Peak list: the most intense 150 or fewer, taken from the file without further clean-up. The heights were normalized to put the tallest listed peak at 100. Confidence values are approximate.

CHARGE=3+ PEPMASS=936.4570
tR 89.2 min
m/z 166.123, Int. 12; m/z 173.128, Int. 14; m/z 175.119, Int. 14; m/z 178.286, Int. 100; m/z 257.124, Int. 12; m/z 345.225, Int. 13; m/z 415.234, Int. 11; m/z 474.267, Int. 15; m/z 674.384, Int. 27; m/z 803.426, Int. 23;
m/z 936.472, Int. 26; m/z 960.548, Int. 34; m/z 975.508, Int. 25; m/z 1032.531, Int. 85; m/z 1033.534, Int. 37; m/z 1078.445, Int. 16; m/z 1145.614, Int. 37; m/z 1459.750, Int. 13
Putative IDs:
1) EGAGWDSDFLASIGQQLGTAESLELGR	high
Elemental formula: C121H187N33O44
Calculated monoisotopic mass: 2806.3410 Da
Precursor error: +2.9 ppm
Bond coverage: 9 of 26
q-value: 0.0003
Source protein: Putative acyl-CoA dehydrogenase AidB (aidB, P33224)
Location: 34-60
Measured neutral mass: 2806.349 Da
Annotation: 175.12 y1, 257.12 int. QQ, 345.23 y3, 474.27 y4, 674.38 y6, 803.43 y7, 975.51 y9, 1032.53 y10, 1033.53 y10 isotope, 1078.45 b10, 1145.61 y11

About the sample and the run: Taxon: Escherichia coli. Recorded for this sample: run type: fraction series; strain: K12; material: affinity pull-down eluate from cell lysate; genotype: SPA-tagged nusG; treatment: anti-FLAG pull-down, bait NusG; extract: sulfo-SDA crosslinked tryptic peptides, peptide size exclusion fraction; fraction: SEC fraction 07. The protease used was trypsin. Instrument: Orbitrap Fusion Lumos.